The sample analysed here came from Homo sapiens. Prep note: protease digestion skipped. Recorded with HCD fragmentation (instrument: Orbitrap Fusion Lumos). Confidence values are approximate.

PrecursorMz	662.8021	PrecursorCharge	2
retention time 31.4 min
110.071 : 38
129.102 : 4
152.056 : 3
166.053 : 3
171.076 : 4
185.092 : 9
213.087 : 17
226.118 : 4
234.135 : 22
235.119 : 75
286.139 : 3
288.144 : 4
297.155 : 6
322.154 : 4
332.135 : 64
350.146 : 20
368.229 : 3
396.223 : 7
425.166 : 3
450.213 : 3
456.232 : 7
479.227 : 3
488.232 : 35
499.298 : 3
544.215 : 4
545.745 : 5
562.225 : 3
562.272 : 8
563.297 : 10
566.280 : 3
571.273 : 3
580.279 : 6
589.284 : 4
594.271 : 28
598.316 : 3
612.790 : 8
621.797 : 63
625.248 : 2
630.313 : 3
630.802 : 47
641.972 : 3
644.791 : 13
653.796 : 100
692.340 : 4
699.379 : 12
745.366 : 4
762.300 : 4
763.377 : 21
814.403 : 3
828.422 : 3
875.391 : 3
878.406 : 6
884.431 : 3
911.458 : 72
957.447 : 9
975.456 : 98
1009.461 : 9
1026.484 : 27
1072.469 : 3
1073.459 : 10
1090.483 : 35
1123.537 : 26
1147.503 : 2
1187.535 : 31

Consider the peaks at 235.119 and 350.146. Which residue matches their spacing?
gap=115.027; residue=aspartate (D); residue mass=115.027

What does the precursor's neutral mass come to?
Neutral mass = 2 × (m/z − 1.00728) = 1323.590 Da.

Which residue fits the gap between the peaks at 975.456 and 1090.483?
Difference 115.027, in line with aspartate (D) (residue mass 115.027).

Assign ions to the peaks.
  110.071 H immonium
  166.053 y1
  185.092 internal PD-CO
  213.087 internal PD
  235.119 b2
  322.154 y2
  332.135 b3-H2O
  350.146 b3
  425.166 internal PDPD
  450.213 y3
  456.232 y8-CH4SO²⁺
  479.227 y8-H2O²⁺
  488.232 y8²⁺
  499.298 y4-CH4SO
  544.215 b5-H2O
  545.745 y9²⁺
  562.225 b5
  562.272 y10-CH4SO²⁺
  563.297 y4
  571.273 b10-H2O²⁺
  580.279 b10²⁺
  594.271 y10²⁺
  625.248 internal PDPDAE
  630.802 prec-CH4SO²⁺
  653.796 prec-H2O²⁺
  692.340 y5
  699.379 y6-CH4SO
  745.366 y6-H2O
  762.300 b7
  763.377 y6
  814.403 y7-CH4SO
  875.391 b8
  878.406 y7
  911.458 y8-CH4SO
  957.447 y8-H2O
  975.456 y8
  1026.484 y9-CH4SO
  1072.469 y9-H2O
  1073.459 y9-NH3
  1090.483 y9
  1123.537 y10-CH4SO
  1187.535 y10

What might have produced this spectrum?
HPDPDAELQRM(+15.99)
Match probability: 0.99

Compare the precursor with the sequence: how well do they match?
The calculated m/z equals 662.8012; accordingly, the error equals +1.4 ppm.

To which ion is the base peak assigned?
The signal at m/z 653.796 is annotated prec-H2O²⁺: the whole peptide after loss of water.

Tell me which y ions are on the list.
y1, y2, y3, y4, y5, y6, y7, y8, y9 and y10.